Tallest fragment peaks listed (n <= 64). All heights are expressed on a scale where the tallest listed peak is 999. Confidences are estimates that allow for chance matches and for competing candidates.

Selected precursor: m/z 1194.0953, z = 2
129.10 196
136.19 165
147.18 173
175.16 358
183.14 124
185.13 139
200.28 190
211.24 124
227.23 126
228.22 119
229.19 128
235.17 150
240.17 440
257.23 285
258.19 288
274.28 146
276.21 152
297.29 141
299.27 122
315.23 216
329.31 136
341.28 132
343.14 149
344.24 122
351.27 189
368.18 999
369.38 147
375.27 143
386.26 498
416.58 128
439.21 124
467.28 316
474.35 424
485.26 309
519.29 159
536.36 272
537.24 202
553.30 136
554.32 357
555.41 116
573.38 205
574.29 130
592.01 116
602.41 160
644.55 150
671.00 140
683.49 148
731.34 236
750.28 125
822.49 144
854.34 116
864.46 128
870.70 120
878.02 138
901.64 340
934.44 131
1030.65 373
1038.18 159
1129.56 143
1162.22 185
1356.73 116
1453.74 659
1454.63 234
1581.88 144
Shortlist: {"EQQVSFSQPYYEGLSAVVVTR": "confident, 99%"}
Modifications: none
Formula: C107H163N27O35
Calculated mass: 2386.1805 Da
Precursor mass error: -1.9 ppm
Bond coverage: 16 of 20
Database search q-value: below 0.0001
Measured neutral mass: 2386.176 Da
Order taken from the database: S5-S7, G13-L14
Ions assigned: 136.19 is Imm-Y | 175.16 is y1 | 240.17 is b2-18 | 258.19 is b2 | 276.21 is y2 | 368.18 is b3-18 | 369.38 is b3-18 M+1 | 375.27 is y3 | 386.26 is b3 | 467.28 is b4-18 | 474.35 is y4 | 485.26 is b4 | 554.32 is b5-18 | 573.38 is y5 | 644.55 is y6 | 731.34 is y7 | 901.64 is y9 | 934.44 is b8 | 1030.65 is y10 | 1129.56 is y20^2 | 1356.73 is y12 | 1453.74 is y13 | 1454.63 is y13 M+1 | 1581.88 is y14

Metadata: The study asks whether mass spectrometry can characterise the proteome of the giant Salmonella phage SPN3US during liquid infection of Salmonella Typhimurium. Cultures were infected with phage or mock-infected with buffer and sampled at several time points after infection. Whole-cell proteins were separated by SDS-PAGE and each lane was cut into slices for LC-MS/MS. Cells pelleted, boiled in SDS buffer, separated on 12% SDS-PAGE, each lane cut into six slices, reduced (TCEP), alkylated (iodoacetamide), trypsin digested in gel; HPLC-ESI-MS/MS on Orbitrap Fusion Lumos. The sample: organism: Salmonella enterica serovar Typhimurium; material: cells; medium: M9CA medium with glucose. Enzyme: trypsin. The mass spectrometer was Orbitrap Fusion Lumos. The fragment scans are low resolution (about ±0.5 m/z).